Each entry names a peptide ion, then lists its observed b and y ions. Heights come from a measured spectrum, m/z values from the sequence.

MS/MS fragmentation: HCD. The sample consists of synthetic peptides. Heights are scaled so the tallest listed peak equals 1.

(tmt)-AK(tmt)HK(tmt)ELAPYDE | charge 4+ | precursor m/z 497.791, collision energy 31
m/z 148.060, Int. 0.140 [y_1]
m/z 263.087, Int. 0.130 [y_2]
m/z 384.932, Int. 0.010 [b_4+++]
m/z 427.946, Int. 0.080 [b_5+++]
m/z 465.641, Int. 0.180 [b_6+++]
m/z 489.320, Int. 1.000 [b_7+++]
m/z 521.671, Int. 0.100 [b_8+++]
m/z 523.203, Int. 0.050 [y_4]
m/z 576.025, Int. 0.330 [b_9+++]
m/z 614.368, Int. 0.520 [b_10+++]
m/z 733.477, Int. 0.020 [b_7++]

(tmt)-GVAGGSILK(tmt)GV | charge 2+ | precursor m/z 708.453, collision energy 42
m/z 287.192, Int. 1.000 [b_1]
m/z 386.260, Int. 0.950 [b_2]
m/z 457.297, Int. 0.450 [b_3]
m/z 514.319, Int. 0.220 [b_4]
m/z 532.366, Int. 0.580 [y_3]
m/z 571.340, Int. 0.250 [b_5]
m/z 621.403, Int. 0.240 [b_9++]
m/z 645.450, Int. 0.390 [y_4]
m/z 649.913, Int. 0.080 [b_10++]
m/z 658.372, Int. 0.880 [b_6]
m/z 758.534, Int. 0.090 [y_5]
m/z 771.456, Int. 0.540 [b_7]
m/z 845.566, Int. 0.050 [y_6]
m/z 884.540, Int. 0.360 [b_8]
m/z 902.587, Int. 0.120 [y_7]
m/z 959.609, Int. 0.160 [y_8]
m/z 1030.646, Int. 0.170 [y_9]
m/z 1129.714, Int. 0.040 [y_10]

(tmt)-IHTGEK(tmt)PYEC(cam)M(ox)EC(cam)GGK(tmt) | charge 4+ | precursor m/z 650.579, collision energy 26
m/z 325.678, Int. 0.060 [y_4++]
m/z 375.566, Int. 0.010 [b_6+++]
m/z 376.276, Int. 0.020 [y_1]
m/z 433.297, Int. 0.060 [y_2]
m/z 462.271, Int. 0.010 [b_8+++]
m/z 463.717, Int. 0.020 [y_6++]
m/z 490.319, Int. 0.250 [y_3]
m/z 505.285, Int. 0.030 [b_9+++]
m/z 543.733, Int. 0.020 [y_7++]
m/z 558.629, Int. 0.060 [b_10+++]
m/z 562.845, Int. 0.150 [b_6++]
m/z 607.641, Int. 0.080 [b_11+++]
m/z 650.349, Int. 1.000 [y_4]
m/z 650.655, Int. 0.590 [b_12+++]
m/z 673.651, Int. 0.040 [y_13+++]
m/z 703.998, Int. 0.090 [b_13+++]
m/z 723.006, Int. 0.020 [b_14+++]
m/z 738.312, Int. 0.030 [y_10++]
m/z 742.013, Int. 0.010 [b_15+++]
m/z 757.424, Int. 0.100 [b_9++]
m/z 779.392, Int. 0.060 [y_5]
m/z 837.440, Int. 0.040 [b_10++]
m/z 910.957, Int. 0.030 [b_11++]
m/z 975.479, Int. 0.070 [b_12++]

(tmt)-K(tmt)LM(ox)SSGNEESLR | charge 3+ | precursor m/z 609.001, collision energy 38
m/z 175.119, Int. 1.000 [y_1]
m/z 288.203, Int. 0.130 [y_2]
m/z 294.218, Int. 0.522 [b_1++]
m/z 350.760, Int. 0.435 [b_2++]
m/z 375.235, Int. 0.565 [y_3]
m/z 424.277, Int. 0.174 [b_3++]
m/z 467.793, Int. 0.043 [b_4++]
m/z 504.278, Int. 0.435 [y_4]
m/z 511.309, Int. 0.087 [b_5++]
m/z 539.820, Int. 0.087 [b_6++]
m/z 596.842, Int. 0.174 [b_7++]
m/z 633.320, Int. 0.087 [y_5]
m/z 661.363, Int. 0.261 [b_8++]
m/z 725.884, Int. 0.217 [b_9++]
m/z 747.363, Int. 0.043 [y_6]
m/z 769.400, Int. 0.174 [b_10++]
m/z 891.417, Int. 0.304 [y_8]
m/z 978.449, Int. 0.304 [y_9]
m/z 1450.761, Int. 0.087 [b_9]

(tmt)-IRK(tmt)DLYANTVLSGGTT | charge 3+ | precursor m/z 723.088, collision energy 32
m/z 120.066, Int. 0.212 [y_1]
m/z 221.113, Int. 0.212 [y_2]
m/z 278.135, Int. 0.020 [y_3]
m/z 335.156, Int. 0.010 [y_4]
m/z 343.254, Int. 0.020 [b_1]
m/z 422.188, Int. 0.061 [y_5]
m/z 428.810, Int. 0.010 [b_3++]
m/z 486.324, Int. 0.232 [b_4++]
m/z 535.272, Int. 0.040 [y_6]
m/z 542.866, Int. 0.030 [b_5++]
m/z 624.397, Int. 0.061 [b_6++]
m/z 659.916, Int. 0.071 [b_7++]
m/z 716.937, Int. 0.263 [b_8++]
m/z 767.461, Int. 0.849 [b_9++]
m/z 816.995, Int. 1.000 [b_10++]
m/z 873.538, Int. 0.576 [b_11++]
m/z 917.054, Int. 0.242 [b_12++]
m/z 945.564, Int. 0.182 [b_13++]
m/z 971.640, Int. 0.030 [b_4]
m/z 974.075, Int. 0.374 [b_14++]
m/z 1024.599, Int. 0.051 [b_15++]

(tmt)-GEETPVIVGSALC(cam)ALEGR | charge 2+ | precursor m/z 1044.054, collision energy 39
m/z 175.119, Int. 0.190 [y_1]
m/z 232.140, Int. 0.500 [y_2]
m/z 287.192, Int. 0.190 [b_1]
m/z 361.183, Int. 0.090 [y_3]
m/z 416.234, Int. 0.500 [b_2]
m/z 474.267, Int. 0.090 [y_4]
m/z 545.277, Int. 1.000 [b_3]
m/z 646.325, Int. 0.800 [b_4]
m/z 705.335, Int. 0.080 [y_6]
m/z 743.377, Int. 0.050 [b_5]
m/z 818.419, Int. 0.080 [y_7]
m/z 842.446, Int. 0.630 [b_6]
m/z 889.456, Int. 0.090 [y_8]
m/z 955.530, Int. 0.410 [b_7]
m/z 976.488, Int. 0.100 [y_9]
m/z 1033.510, Int. 0.390 [y_10]
m/z 1054.598, Int. 0.210 [b_8]
m/z 1111.620, Int. 0.050 [b_9]
m/z 1132.578, Int. 0.340 [y_11]
m/z 1198.652, Int. 0.050 [b_10]
m/z 1245.662, Int. 0.270 [y_12]
m/z 1269.689, Int. 0.060 [b_11]
m/z 1344.730, Int. 0.060 [y_13]
m/z 1382.773, Int. 0.050 [b_12]
m/z 1441.783, Int. 0.760 [y_14]
m/z 1542.803, Int. 0.170 [b_13]
m/z 1671.873, Int. 0.080 [y_16]
m/z 1912.989, Int. 0.020 [b_17]

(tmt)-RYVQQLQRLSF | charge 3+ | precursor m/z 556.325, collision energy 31
m/z 166.086, Int. 0.705 [y_1]
m/z 193.639, Int. 0.205 [b_1++]
m/z 253.118, Int. 0.591 [y_2]
m/z 275.171, Int. 0.114 [b_2++]
m/z 324.705, Int. 0.159 [b_3++]
m/z 388.734, Int. 0.386 [b_4++]
m/z 452.764, Int. 0.795 [b_5++]
m/z 509.306, Int. 0.750 [b_6++]
m/z 522.303, Int. 0.227 [y_4]
m/z 573.335, Int. 1.000 [b_7++]
m/z 648.403, Int. 0.159 [b_3]
m/z 650.362, Int. 0.932 [y_5]
m/z 651.386, Int. 0.364 [b_8++]
m/z 751.444, Int. 0.205 [b_10++]
m/z 763.446, Int. 0.977 [y_6]
m/z 776.462, Int. 0.205 [b_4]
m/z 891.505, Int. 0.705 [y_7]
m/z 904.520, Int. 0.182 [b_5]
m/z 1019.563, Int. 0.182 [y_8]
m/z 1118.632, Int. 0.114 [y_9]

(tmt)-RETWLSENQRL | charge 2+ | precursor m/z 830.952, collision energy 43
m/z 132.102, Int. 0.081 [y_1]
m/z 288.203, Int. 0.371 [y_2]
m/z 386.271, Int. 1.000 [b_1]
m/z 416.262, Int. 0.194 [y_3]
m/z 458.266, Int. 0.306 [b_5++]
m/z 501.782, Int. 0.290 [b_6++]
m/z 515.314, Int. 0.339 [b_2]
m/z 530.305, Int. 0.984 [y_4]
m/z 566.303, Int. 0.758 [b_7++]
m/z 616.362, Int. 0.258 [b_3]
m/z 623.325, Int. 0.661 [b_8++]
m/z 659.347, Int. 0.113 [y_5]
m/z 687.354, Int. 0.274 [b_9++]
m/z 746.379, Int. 0.613 [y_6]
m/z 765.405, Int. 0.371 [b_10++]
m/z 802.441, Int. 0.371 [b_4]
m/z 859.463, Int. 0.290 [y_7]
m/z 915.525, Int. 0.274 [b_5]
m/z 1002.557, Int. 0.242 [b_6]
m/z 1045.542, Int. 0.129 [y_8]
m/z 1131.600, Int. 0.419 [b_7]
m/z 1146.590, Int. 0.355 [y_9]
m/z 1245.642, Int. 0.371 [b_8]
m/z 1275.633, Int. 0.194 [y_10]

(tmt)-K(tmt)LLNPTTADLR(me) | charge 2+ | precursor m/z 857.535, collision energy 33
m/z 189.135, Int. 0.110 [y_1]
m/z 302.219, Int. 1.000 [y_2]
m/z 417.246, Int. 0.010 [y_3]
m/z 563.373, Int. 0.020 [b_6++]
m/z 587.428, Int. 0.110 [b_1]
m/z 613.897, Int. 0.020 [b_7++]
m/z 649.416, Int. 0.020 [b_8++]
m/z 700.512, Int. 0.060 [b_2]
m/z 706.929, Int. 0.150 [b_9++]
m/z 763.471, Int. 0.050 [b_10++]
m/z 787.431, Int. 0.060 [y_7]
m/z 813.596, Int. 0.070 [b_3]
m/z 901.474, Int. 0.040 [y_8]
m/z 927.639, Int. 0.150 [b_4]
m/z 1014.558, Int. 0.040 [y_9]
m/z 1125.740, Int. 0.010 [b_6]
m/z 1127.642, Int. 0.050 [y_10]
m/z 1226.787, Int. 0.010 [b_7]
m/z 1297.824, Int. 0.020 [b_8]
m/z 1412.851, Int. 0.400 [b_9]
m/z 1525.935, Int. 0.020 [b_10]

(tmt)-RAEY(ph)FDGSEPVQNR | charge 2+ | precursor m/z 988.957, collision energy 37
m/z 175.119, Int. 0.400 [y_1]
m/z 289.162, Int. 0.130 [y_2]
m/z 386.271, Int. 0.410 [b_1]
m/z 417.220, Int. 0.130 [y_3]
m/z 457.308, Int. 0.060 [b_2]
m/z 516.289, Int. 0.030 [y_4]
m/z 574.752, Int. 0.030 [b_7++]
m/z 586.351, Int. 0.180 [b_3]
m/z 613.342, Int. 0.830 [y_5]
m/z 618.268, Int. 0.030 [b_8++]
m/z 682.790, Int. 0.130 [b_9++]
m/z 731.316, Int. 0.130 [b_10++]
m/z 742.384, Int. 0.070 [y_6]
m/z 780.850, Int. 0.030 [b_11++]
m/z 829.416, Int. 0.070 [y_7]
m/z 844.880, Int. 0.030 [b_12++]
m/z 886.438, Int. 1.000 [y_8]
m/z 901.901, Int. 0.040 [b_13++]
m/z 976.449, Int. 0.050 [b_5]
m/z 1001.465, Int. 0.040 [y_9]
m/z 1091.476, Int. 0.460 [b_6]
m/z 1148.533, Int. 0.070 [y_10]
m/z 1235.530, Int. 0.020 [b_8]
m/z 1364.572, Int. 0.150 [b_9]
m/z 1391.563, Int. 0.040 [y_11]
m/z 1560.693, Int. 0.030 [b_11]
m/z 1591.642, Int. 0.070 [y_13]
m/z 1688.752, Int. 0.020 [b_12]
m/z 1802.795, Int. 0.030 [b_13]

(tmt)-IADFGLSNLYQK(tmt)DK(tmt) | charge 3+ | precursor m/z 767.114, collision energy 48
m/z 343.254, Int. 0.660 [b_1]
m/z 376.276, Int. 0.790 [y_1]
m/z 414.291, Int. 0.280 [b_2]
m/z 424.784, Int. 0.010 [y_3++]
m/z 488.813, Int. 0.020 [y_4++]
m/z 491.303, Int. 0.180 [y_2]
m/z 529.318, Int. 1.000 [b_3]
m/z 570.345, Int. 0.020 [y_5++]
m/z 676.387, Int. 0.160 [b_4]
m/z 733.408, Int. 0.440 [b_5]
m/z 846.492, Int. 0.100 [b_6]
m/z 848.561, Int. 0.050 [y_3]
m/z 933.524, Int. 0.080 [b_7]
m/z 976.619, Int. 0.030 [y_4]
m/z 1047.567, Int. 0.100 [b_8]
m/z 1160.651, Int. 0.020 [b_9]

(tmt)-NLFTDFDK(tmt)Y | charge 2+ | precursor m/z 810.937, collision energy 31
m/z 344.213, Int. 0.410 [b_1]
m/z 457.297, Int. 0.400 [b_2]
m/z 539.339, Int. 1.000 [y_2]
m/z 604.366, Int. 0.360 [b_3]
m/z 654.366, Int. 0.120 [y_3]
m/z 705.413, Int. 0.150 [b_4]
m/z 720.400, Int. 0.280 [b_8++]
m/z 801.434, Int. 0.630 [y_4]
m/z 820.440, Int. 0.700 [b_5]
m/z 916.461, Int. 0.170 [y_5]
m/z 967.509, Int. 0.080 [b_6]
m/z 1017.509, Int. 0.330 [y_6]
m/z 1082.536, Int. 0.630 [b_7]
m/z 1164.578, Int. 0.340 [y_7]
m/z 1277.661, Int. 0.170 [y_8]